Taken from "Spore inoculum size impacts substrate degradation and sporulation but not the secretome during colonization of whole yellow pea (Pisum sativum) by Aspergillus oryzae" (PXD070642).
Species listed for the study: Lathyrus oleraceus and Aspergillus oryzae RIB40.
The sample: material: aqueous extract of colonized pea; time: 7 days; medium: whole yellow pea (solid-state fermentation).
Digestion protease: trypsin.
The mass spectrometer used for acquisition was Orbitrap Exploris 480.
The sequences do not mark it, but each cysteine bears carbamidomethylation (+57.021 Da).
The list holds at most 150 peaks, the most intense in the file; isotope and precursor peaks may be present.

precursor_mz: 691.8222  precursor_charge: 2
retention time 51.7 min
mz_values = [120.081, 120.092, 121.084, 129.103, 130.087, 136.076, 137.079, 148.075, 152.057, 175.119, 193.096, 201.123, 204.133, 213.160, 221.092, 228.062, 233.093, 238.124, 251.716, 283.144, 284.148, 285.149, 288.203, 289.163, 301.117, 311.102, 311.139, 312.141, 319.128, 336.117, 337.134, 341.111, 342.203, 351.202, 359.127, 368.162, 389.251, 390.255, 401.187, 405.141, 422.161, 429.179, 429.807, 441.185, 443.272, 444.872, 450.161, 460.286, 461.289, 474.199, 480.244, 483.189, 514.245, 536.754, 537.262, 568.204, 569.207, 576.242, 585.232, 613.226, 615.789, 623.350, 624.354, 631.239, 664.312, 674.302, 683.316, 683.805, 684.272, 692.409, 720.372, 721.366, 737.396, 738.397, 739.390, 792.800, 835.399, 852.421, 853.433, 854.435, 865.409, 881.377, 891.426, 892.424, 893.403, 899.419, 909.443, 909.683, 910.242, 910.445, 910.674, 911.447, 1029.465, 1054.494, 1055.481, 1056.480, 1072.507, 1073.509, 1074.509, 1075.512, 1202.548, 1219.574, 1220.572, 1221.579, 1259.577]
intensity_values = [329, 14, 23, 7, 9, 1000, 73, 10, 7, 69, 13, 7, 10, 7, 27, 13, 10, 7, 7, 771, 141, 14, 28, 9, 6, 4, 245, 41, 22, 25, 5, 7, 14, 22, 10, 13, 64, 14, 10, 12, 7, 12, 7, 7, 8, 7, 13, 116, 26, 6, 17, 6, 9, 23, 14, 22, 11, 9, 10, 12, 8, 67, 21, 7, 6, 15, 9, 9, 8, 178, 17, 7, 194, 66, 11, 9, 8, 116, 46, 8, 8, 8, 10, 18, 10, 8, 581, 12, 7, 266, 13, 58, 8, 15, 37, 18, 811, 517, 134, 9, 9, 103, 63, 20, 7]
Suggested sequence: YFYGDNYATLR [high]
Modified residues: none; Elemental formula: C65H87N15O19; Theoretical neutral mass: 1381.6303 Da; Source protein: DNA, SC009 (AO090009000579, Q2UTV2); Position in protein: 518-528
Ions assigned: 120.081 [Imm-F], 121.084 [Imm-F 13C], 136.076 [Imm-Y], 137.079 [Imm-Y 13C], 175.119 [y1], 193.096 [int YG-CO], 221.092 [int YG], 283.144 [a2], 284.148 [a2 13C], 285.149 [a2 13C2], 288.203 [y2], 311.139 [b2], 312.141 [b2 13C], 336.117 [int YGD], 368.162 [int FYG], 389.251 [y3], 390.255 [y3 13C], 450.161 [int YGDN], 460.286 [y4], 461.289 [y4 13C], 474.199 [b3], 483.189 [int FYGD], 536.754 [y9^2+], 623.350 [y5], 624.354 [y5 13C], 720.372 [y6-NH3], 737.396 [y6], 738.397 [y6 13C], 835.399 [y7-NH3], 852.421 [y7], 891.426 [y8-H2O], 892.424 [y8-NH3], 909.443 [y8], 910.445 [y8 13C], 911.447 [y8 13C2], 1054.494 [y9-H2O], 1055.481 [y9-NH3], 1056.480 [y9-NH3 13C], 1072.507 [y9], 1073.509 [y9 13C], 1074.509 [y9 13C2], 1075.512 [y9 13C3], 1202.548 [y10-NH3], 1219.574 [y10], 1220.572 [y10 13C], 1221.579 [y10 13C2]